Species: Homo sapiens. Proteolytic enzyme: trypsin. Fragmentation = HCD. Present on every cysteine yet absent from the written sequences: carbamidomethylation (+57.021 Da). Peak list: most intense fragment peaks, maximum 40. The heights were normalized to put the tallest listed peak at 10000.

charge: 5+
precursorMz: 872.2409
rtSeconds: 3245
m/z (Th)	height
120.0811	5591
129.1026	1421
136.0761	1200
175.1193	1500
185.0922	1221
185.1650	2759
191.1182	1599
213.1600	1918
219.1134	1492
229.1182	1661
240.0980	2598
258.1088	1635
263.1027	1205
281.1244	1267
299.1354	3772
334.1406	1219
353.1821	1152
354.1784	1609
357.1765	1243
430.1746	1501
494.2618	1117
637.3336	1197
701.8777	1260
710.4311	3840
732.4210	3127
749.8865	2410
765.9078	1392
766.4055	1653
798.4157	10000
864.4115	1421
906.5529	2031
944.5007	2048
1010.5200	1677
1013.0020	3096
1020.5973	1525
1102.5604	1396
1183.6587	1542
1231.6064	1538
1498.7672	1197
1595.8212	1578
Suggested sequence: LVLNRNPVNYFAEVEQIAFDPSNMPPGIEASPDKMLQGR (highly likely, 90%)
Chemical formula: C193H302N52O59S2; Bonds covered: 14 of 38; Protein match: Catalase (CAT, P04040); Position in protein: 316-354; Protein's organism: Homo sapiens; Precursor neutral mass: 4356.168 Da
Peaks accounted for:
m/z 120.08: imm. F
m/z 136.08: imm. Y
m/z 175.12: y1
m/z 185.09: int PS
m/z 185.17: a2
m/z 191.12: int FA-CO
m/z 213.16: b2
m/z 219.11: int FA
m/z 229.12: int EV
m/z 240.10: int EQ-H2O
m/z 258.11: int EQ
m/z 263.10: int FD
m/z 281.12: int PSN-H2O
m/z 299.14: int PSN
m/z 334.14: int AFD
m/z 357.18: int VEQ
m/z 430.17: int PSNM
m/z 494.26: int PPGIE
m/z 710.43: b6
m/z 732.42: y6
m/z 749.89: y14++
m/z 765.91: b13++
m/z 766.41: b13++ isotope
m/z 798.42: y15++
m/z 906.55: b8
m/z 944.50: y8
m/z 1013.00: y19++
m/z 1020.60: b9
m/z 1102.56: y10
m/z 1183.66: b10
m/z 1231.61: y11
m/z 1498.77: y14
m/z 1595.82: y15